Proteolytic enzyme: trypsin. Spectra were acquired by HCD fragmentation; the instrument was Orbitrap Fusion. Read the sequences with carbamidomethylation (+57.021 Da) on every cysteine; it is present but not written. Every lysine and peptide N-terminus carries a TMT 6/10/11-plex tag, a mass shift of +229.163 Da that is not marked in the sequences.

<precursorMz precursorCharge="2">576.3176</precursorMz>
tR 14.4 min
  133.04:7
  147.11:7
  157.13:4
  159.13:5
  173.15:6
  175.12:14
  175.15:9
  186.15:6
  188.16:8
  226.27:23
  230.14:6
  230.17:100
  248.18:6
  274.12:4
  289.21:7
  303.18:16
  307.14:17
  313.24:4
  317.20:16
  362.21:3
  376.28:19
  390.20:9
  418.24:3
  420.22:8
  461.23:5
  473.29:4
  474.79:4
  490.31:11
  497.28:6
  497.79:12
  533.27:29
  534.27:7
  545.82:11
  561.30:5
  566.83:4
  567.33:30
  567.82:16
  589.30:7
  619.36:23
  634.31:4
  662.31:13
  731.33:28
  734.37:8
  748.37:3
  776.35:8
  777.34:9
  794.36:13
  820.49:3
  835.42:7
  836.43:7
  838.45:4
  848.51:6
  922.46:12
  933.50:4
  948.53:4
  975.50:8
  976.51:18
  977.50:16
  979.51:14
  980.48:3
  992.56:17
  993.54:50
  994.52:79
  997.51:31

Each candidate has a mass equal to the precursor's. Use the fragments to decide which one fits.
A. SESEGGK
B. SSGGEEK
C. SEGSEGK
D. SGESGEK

A, SESEGGK. Matches (b and y ions) = 8 for A, 4 for B, 4 for C and 4 for D.

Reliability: 0.85
Fragment assignments:
| m/z | ion |
|---|---|
| 230.17 | tag ion |
| 289.21 | a1 |
| 317.20 | b1 |
| 376.28 | y1 |
| 418.24 | a2 |
| 473.29 | y3-17 |
| 490.31 | y3 |
| 533.27 | b3 |
| 619.36 | y4 |
| 634.31 | a4 |
| 662.31 | b4 |
| 776.35 | b6 |
| 835.42 | y6 |